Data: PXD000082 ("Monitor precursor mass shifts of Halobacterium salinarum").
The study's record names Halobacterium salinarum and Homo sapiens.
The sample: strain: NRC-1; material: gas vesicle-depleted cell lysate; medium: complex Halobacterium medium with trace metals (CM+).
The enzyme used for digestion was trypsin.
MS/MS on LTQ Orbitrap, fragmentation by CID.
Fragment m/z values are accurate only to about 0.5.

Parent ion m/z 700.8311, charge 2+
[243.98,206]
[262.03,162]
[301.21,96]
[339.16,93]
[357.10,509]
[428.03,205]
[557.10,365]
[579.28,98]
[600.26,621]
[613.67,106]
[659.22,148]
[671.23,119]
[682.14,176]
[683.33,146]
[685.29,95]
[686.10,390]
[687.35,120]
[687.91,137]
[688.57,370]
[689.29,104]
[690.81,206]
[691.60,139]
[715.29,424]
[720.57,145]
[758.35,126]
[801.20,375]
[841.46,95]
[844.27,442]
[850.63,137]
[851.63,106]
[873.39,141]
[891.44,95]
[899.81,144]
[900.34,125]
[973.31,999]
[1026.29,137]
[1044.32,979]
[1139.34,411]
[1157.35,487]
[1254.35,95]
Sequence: NELAEEDPQIDK
Probability: 0.99
Mods: none
Chemical formula: C58H93N15O25
Intensity explained: 69%
Backbone bonds with an ion: 9 of 11
Protein match: Cytidylate kinase (cmk, Q9HPA5)
Location: 50-61
Labelled peaks:
[243.98,206] b2
[262.03,162] y2
[301.21,96] ?
[339.16,93] b3-H2O
[357.10,509] b3
[428.03,205] b4
[557.10,365] b5
[579.28,98] y10++
[600.26,621] y5
[613.67,106] ?
[659.22,148] ?
[671.23,119] ?
[682.14,176] ?
[683.33,146] ?
[685.29,95] ?
[686.10,390] b6
[687.35,120] ?
[687.91,137] ?
[688.57,370] ?
[689.29,104] ?
[690.81,206] ?
[691.60,139] ?
[715.29,424] y6
[720.57,145] ?
[758.35,126] ?
[801.20,375] b7
[841.46,95] ?
[844.27,442] y7
[850.63,137] ?
[851.63,106] ?
[873.39,141] ?
[891.44,95] ?
[899.81,144] ?
[900.34,125] ?
[973.31,999] y8
[1026.29,137] b9
[1044.32,979] y9
[1139.34,411] b10
[1157.35,487] y10
[1254.35,95] b11